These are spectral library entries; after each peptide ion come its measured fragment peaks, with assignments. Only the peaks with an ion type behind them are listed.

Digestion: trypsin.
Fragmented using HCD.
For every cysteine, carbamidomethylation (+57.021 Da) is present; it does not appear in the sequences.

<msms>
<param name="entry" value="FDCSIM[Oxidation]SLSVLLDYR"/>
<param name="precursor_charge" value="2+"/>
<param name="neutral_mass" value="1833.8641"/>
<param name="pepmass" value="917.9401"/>
<mz>120.081 133.043 136.076 173.129 175.119 201.123 230.059 235.075 235.108 248.070 263.103 276.065 321.156 330.149 338.182 343.144 345.086 348.158 361.154 363.097 395.138 423.134 453.210 492.155 508.190 510.165 566.294 605.244 679.378 706.286 778.447 865.478 978.562 1047.586 1065.594 1148.632 1212.630 1261.716 1325.716 1348.747 1412.744</mz>
<RelativeIntensity>0.196 0.158 0.045 0.030 0.127 0.048 0.034 0.030 0.074 0.067 0.166 0.039 0.034 0.043 1.000 0.098 0.045 0.061 0.061 0.034 0.048 0.167 0.194 0.122 0.048 0.081 0.170 0.055 0.324 0.032 0.175 0.602 0.230 0.041 0.570 0.494 0.334 0.148 0.074 0.135 0.056</RelativeIntensity>
<assignment>"F immonium" "C(cam) immonium" "Y immonium" "internal-SI-CO" "y1" "internal-SI" "internal-CS-H2O" "internal-M[Oxidation]S" "a2" "internal-CS" "b2" "internal-DC" "y2-NH3" "internal-SIM[Oxidation]-H2O" "y2" "internal-CSI-H2O" "internal-DCS-H2O" "internal-SIM[Oxidation]" "internal-CSI" "internal-DCS" "a3" "b3" "y3" "b4-H2O" "internal-CSIM[Oxidation]" "b4" "y4" "b5-H2O" "y5" "b6-CH4SO" "y6" "y7" "y8" "y9-H2O" "y9" "y10-CH4SO" "y10" "y11-CH4SO" "y11" "y12-CH4SO" "y12"</assignment>
</msms>
ID confidence: very strong, 99%

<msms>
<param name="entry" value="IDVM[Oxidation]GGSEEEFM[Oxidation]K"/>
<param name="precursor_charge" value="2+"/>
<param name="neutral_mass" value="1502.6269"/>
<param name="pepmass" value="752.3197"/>
<mz>120.081 129.103 130.087 147.113 187.108 201.123 205.065 215.103 229.119 230.151 247.111 262.085 276.138 294.148 300.193 310.177 328.187 362.138 377.219 441.217 475.224 506.262 556.735 570.259 588.735 635.304 699.302 720.319 828.345 851.378 908.399 915.374 965.422 972.391 1011.408 1029.422 1112.459 1176.457 1211.523 1326.550</mz>
<RelativeIntensity>0.131 0.365 0.115 0.140 0.121 0.221 0.133 0.045 0.684 0.058 0.113 0.045 0.060 0.329 0.052 0.055 0.529 0.135 0.107 0.281 0.112 0.137 0.233 0.207 0.047 0.058 0.135 0.042 0.136 0.056 0.157 0.139 1.000 0.234 0.117 0.850 0.389 0.187 0.110 0.115</RelativeIntensity>
<assignment>"F immonium" "y1-H2O" "y1-NH3" "y1" "internal-DV-CO" "a2" "internal-M[Oxidation]G" "internal-DV" "b2" "y2-CH4SO" "internal-VM[Oxidation]" "internal-M[Oxidation]GG" "y2-H2O" "y2" "a3" "b3-H2O" "b3" "internal-DVM[Oxidation]" "y3-CH4SO" "y3" "b4" "y4-CH4SO" "y10-CH4SO++" "y4" "y10++" "y5-CH4SO" "y5" "prec-CH4SO++" "y6" "y7-CH4SO" "y8-CH4SO" "y7" "y9-CH4SO" "y8" "y9-H2O" "y9" "y10-CH4SO" "y10" "y11-CH4SO" "y12-CH4SO"</assignment>
</msms>
ID confidence: very strong, 99%

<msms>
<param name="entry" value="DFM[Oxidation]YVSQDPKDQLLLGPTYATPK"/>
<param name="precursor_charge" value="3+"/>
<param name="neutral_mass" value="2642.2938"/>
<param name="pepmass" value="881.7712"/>
<mz>120.081 129.102 136.076 147.113 199.181 216.098 226.155 227.176 235.108 244.166 263.103 283.110 284.196 311.106 331.125 341.146 341.183 345.213 346.140 357.178 389.211 392.126 398.240 410.139 410.173 433.209 469.241 534.254 573.201 582.324 672.269 695.408 777.415 821.464 834.436 947.521 986.520 1036.053 1060.603</mz>
<RelativeIntensity>0.088 0.158 0.171 0.124 0.105 0.091 0.206 0.086 0.202 0.400 0.101 0.084 0.132 0.109 0.093 0.056 0.105 0.257 0.101 0.068 0.092 0.096 0.083 0.864 0.120 0.088 0.057 0.056 0.284 0.138 0.131 0.172 0.404 0.272 1.000 0.540 0.147 0.057 0.240</RelativeIntensity>
<assignment>"F immonium" "y1-H2O" "Y immonium" "y1" "internal-LL-CO" "internal-SQ" "y2-H2O" "internal-LL" "a2" "y2" "b2" "internal-M[Oxidation]Y-CO" "internal-LLG" "internal-M[Oxidation]Y" "internal-SQD" "internal-QDP" "internal-DPK" "y3" "b3-CH4SO" "internal-DQL" "y7++" "b3-H2O" "y4-H2O" "b3" "internal-M[Oxidation]YV" "internal-PTYA" "internal-QDPK" "internal-PTYAT" "b4" "internal-PKDQL" "b5" "internal-PKDQLL" "y7" "y15++" "y8" "y9" "y18++" "y19++" "y10"</assignment>
</msms>
ID confidence: very strong, 99%

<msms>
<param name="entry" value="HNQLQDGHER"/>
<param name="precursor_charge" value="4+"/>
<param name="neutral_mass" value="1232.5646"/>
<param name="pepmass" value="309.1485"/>
<mz>110.072 167.093 175.119 195.088 221.115 234.099 235.083 249.626 252.110 304.163 307.139 362.160 362.655 363.143 380.169 441.223 498.244 613.272</mz>
<RelativeIntensity>0.979 0.100 0.568 0.099 0.452 0.061 0.219 0.428 0.726 0.609 0.199 1.000 0.497 0.287 0.587 0.194 0.283 0.204</RelativeIntensity>
<assignment>"H immonium" "internal-GH-CO" "y1" "internal-GH" "y3++" "b2-H2O" "b2-NH3" "y4++" "b2" "y2" "y5++" "b3-H2O" "y6-NH3++" "b3-NH3" "b3" "y3" "y4" "y5"</assignment>
</msms>
ID confidence: very strong, 99%

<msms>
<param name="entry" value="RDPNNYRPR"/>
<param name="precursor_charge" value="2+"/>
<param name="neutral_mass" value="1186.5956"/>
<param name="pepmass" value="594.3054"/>
<mz>112.087 136.076 157.109 175.120 212.104 213.088 255.110 255.146 272.136 272.171 458.745 507.746 516.257 585.301 585.794 597.276 645.308 802.403 916.479 1014.470 1031.507</mz>
<RelativeIntensity>0.026 0.020 0.128 0.115 0.027 0.068 0.108 0.024 0.811 0.137 0.399 0.117 0.854 0.387 1.000 0.025 0.026 0.036 0.465 0.030 0.066</RelativeIntensity>
<assignment>"R-NH3 immonium" "Y immonium" "y1-H2O" "y1" "internal-PN" "internal-DP" "b2-NH3" "y2-NH3" "b2" "y2" "y7++" "y8-NH3++" "y8++" "prec-H2O++" "prec-NH3++" "b5" "internal-PNNYR" "y6-NH3" "y7" "y8-NH3" "y8"</assignment>
</msms>
ID confidence: strong, 95%